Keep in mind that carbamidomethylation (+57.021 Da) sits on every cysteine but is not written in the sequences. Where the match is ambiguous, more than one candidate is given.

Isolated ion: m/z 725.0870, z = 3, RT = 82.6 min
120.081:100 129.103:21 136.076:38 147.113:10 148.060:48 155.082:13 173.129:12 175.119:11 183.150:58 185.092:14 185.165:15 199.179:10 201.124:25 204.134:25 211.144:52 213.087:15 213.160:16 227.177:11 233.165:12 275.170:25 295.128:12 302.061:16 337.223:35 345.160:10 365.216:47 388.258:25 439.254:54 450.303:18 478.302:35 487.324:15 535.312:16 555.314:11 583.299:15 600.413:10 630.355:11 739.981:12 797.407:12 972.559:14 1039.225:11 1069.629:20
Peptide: TSPGPLIPLLDPDSGLLVLAGK (prob. 90%)
Mods: none
Elemental formula: C100H169N23O30
Share of listed intensity explained: 20%
Cleavages seen: 8 of 21
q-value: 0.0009
Precursor neutral mass: 2172.239 Da
Stretches of unproven order: T1-D11, D13-L16
Assigned peaks: 204.134: y2, 275.170: y3, 388.258: y4, 129.103: y1-H2O, 1069.629: y11, 535.312: y11²⁺, 487.324: y5, 972.559: y10, 600.413: y6, 147.113: y1

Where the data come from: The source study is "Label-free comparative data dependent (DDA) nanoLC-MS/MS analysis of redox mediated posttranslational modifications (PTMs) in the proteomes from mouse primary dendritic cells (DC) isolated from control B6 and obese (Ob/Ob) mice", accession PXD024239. Sample from Mus musculus. The digestion used trypsin. Recorded on Q Exactive HF.